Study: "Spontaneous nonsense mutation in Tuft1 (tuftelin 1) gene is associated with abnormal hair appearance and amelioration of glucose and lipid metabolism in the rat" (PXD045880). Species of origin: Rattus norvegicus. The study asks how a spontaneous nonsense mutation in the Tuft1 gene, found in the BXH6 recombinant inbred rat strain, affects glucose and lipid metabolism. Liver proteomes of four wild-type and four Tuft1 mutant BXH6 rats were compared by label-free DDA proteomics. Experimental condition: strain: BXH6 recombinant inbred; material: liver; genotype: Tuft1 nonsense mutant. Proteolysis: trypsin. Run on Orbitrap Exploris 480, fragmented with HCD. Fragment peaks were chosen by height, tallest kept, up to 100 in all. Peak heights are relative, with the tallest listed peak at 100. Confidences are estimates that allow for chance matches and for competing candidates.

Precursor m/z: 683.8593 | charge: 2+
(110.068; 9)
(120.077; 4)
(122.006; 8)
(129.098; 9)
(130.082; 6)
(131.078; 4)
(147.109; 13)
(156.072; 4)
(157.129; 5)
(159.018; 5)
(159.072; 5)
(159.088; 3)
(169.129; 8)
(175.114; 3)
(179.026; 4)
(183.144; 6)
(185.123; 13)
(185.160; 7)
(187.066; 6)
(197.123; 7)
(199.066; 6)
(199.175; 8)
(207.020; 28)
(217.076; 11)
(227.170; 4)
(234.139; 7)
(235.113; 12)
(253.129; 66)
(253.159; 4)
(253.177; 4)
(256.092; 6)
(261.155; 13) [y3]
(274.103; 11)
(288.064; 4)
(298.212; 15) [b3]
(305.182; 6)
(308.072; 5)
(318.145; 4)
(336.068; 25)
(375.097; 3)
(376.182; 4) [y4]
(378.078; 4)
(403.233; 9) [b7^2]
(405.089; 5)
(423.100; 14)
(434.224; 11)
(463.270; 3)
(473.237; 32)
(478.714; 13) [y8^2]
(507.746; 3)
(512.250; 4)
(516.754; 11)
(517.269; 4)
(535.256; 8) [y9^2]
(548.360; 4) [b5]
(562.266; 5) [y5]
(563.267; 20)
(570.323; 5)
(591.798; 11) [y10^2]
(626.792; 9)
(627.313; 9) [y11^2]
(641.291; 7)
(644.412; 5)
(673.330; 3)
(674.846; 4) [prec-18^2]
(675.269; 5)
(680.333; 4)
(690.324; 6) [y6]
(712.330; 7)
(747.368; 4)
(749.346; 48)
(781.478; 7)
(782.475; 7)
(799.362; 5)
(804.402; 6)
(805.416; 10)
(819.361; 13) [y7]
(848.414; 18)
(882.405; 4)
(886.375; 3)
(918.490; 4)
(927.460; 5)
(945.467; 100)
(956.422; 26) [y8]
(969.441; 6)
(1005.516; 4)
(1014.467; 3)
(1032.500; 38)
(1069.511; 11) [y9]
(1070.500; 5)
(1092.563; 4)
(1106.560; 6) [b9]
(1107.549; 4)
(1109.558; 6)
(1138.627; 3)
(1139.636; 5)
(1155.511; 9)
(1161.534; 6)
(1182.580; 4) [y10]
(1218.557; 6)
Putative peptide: LALLHEQWDGGK (near certain, 99%)
Modifications: none; Elemental formula: C62H95N17O18; Precursor mass error: -0.0 ppm; Intensity explained: 16%; Bonds covered: 9 of 11; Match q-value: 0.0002
Likely interfering peptide: C[Methylthio]GESPVWEEASK (2+), giving y3 305.182, b3 336.068, b4 423.100, y4 434.224, y5 563.267, y6 749.346, y7 848.414, y8 945.467, y9 1032.500, y10 1161.534, y11 1218.557